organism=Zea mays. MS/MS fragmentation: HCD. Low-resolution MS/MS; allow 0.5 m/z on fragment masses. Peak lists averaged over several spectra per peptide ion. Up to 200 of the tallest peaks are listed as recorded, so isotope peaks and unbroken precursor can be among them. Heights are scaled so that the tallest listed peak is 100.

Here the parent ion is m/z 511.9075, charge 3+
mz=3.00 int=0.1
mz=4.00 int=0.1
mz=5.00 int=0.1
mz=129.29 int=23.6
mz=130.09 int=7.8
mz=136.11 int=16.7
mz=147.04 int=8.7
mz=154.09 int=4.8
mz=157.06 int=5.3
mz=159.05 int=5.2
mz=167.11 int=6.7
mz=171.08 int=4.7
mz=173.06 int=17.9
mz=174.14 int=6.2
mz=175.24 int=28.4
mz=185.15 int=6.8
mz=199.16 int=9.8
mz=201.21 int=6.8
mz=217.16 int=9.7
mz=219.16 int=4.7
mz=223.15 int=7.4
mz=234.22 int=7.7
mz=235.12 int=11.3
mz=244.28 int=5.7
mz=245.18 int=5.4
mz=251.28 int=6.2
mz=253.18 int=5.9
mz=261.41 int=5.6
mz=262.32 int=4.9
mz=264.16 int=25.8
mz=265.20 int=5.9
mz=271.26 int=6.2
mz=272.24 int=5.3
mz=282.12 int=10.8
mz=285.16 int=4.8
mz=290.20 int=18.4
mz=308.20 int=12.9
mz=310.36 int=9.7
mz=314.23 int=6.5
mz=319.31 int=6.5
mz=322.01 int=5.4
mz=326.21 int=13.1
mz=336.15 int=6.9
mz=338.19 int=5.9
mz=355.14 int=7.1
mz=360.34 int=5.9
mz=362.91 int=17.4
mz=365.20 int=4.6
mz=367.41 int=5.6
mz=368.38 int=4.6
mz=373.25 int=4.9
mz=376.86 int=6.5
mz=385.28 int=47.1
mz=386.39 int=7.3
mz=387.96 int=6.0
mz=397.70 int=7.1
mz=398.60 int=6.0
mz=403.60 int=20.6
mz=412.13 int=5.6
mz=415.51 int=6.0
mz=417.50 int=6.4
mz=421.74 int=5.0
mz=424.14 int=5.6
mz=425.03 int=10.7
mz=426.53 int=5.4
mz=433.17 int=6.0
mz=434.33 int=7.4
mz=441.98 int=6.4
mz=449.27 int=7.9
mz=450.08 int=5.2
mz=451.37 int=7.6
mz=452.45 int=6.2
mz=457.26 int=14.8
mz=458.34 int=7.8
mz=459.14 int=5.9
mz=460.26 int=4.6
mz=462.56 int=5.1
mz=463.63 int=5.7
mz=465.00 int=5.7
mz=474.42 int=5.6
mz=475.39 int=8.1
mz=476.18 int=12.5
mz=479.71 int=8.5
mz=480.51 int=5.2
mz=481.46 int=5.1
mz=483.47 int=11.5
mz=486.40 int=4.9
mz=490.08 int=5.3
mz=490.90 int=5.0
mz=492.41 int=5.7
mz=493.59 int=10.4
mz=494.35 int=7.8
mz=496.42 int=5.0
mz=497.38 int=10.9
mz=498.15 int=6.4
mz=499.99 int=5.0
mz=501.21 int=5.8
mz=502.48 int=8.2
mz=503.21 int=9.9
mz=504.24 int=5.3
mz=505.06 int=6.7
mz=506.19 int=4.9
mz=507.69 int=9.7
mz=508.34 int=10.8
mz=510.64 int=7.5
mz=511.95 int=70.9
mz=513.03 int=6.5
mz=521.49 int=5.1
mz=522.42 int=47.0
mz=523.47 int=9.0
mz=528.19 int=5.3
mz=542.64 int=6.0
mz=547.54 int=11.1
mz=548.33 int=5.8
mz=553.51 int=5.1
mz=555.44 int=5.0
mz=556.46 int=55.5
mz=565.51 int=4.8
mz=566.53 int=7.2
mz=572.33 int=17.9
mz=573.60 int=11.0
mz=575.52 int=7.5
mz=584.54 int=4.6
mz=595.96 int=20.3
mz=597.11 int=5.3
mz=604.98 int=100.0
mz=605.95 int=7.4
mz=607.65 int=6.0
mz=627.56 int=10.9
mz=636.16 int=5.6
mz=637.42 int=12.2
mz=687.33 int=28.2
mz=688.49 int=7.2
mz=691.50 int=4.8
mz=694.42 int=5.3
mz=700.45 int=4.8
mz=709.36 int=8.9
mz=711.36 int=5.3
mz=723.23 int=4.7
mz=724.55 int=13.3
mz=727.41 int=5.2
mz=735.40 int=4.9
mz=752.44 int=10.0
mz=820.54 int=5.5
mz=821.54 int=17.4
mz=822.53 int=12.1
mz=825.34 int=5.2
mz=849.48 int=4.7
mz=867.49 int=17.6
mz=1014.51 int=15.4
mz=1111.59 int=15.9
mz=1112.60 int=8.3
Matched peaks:
mz,ion
175.24,y(1)
385.28,y(3)
522.42,y(4)
637.42,y(5)
752.44,y(6)
867.49,y(7)
290.20,y(7) 3+
1014.51,y(8)
507.69,y(8) 2+
1111.59,y(9)
556.46,y(9) 2+
604.98,y(10) 2+
403.60,y(10) 3+
326.21,b(3)
595.96,y(10)-H2O 2+
308.20,b(3)-H2O
386.39,y(3) isotope
523.47,y(4) isotope
1112.60,y(9) isotope
Proposed sequence: STHPPFDDDHPLR (confidence 99%)
Modified residues: none | Formula: C67H96N20O22 | Residues the ladder does not order: S1-H3, P11-L12